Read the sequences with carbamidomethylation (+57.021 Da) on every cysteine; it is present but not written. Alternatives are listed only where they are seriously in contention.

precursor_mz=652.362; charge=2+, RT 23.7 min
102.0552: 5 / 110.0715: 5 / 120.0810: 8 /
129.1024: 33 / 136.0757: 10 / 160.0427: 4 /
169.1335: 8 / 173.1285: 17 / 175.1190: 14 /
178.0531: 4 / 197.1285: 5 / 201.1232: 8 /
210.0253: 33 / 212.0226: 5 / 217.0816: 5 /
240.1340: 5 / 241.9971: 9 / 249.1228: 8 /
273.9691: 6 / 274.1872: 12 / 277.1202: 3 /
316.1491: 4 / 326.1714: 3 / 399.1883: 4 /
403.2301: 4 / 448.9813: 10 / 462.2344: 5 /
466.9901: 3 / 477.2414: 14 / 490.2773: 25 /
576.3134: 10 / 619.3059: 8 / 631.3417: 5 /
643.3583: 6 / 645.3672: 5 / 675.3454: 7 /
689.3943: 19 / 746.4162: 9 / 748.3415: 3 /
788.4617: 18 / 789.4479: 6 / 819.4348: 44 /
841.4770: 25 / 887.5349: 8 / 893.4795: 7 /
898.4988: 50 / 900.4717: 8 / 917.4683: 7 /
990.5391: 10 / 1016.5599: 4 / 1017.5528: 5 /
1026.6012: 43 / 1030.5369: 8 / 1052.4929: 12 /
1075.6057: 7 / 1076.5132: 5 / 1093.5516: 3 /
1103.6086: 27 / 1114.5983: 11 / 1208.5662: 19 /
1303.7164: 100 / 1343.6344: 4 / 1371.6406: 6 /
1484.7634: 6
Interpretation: TVSEVVLVGGSTR (confidence 99%)
Modified residues: none
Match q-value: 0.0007
From protein: High molecular weight heat shock protein (ACA1_387860, L8GG56)
Location: 331-343
Protein's organism: Acanthamoeba castellanii
Precursor neutral mass: 1302.709 Da
What each peak is:
- Imm-E, 102.06
- a2, 173.13
- y1, 175.12
- b2, 201.12
- b4-18, 399.19
- y5, 477.24
- y6, 576.31
- precursor-18^2, 643.36
- y7, 689.39
- y8, 788.46
- y9, 887.53
- y11, 1103.61
- precursor, 1303.72

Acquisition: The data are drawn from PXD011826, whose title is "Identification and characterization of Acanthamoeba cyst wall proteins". Taxonomy: Acanthamoeba castellanii str. Neff. The sample: strain: Neff; material: purified mature cyst walls. The digesting enzyme was trypsin.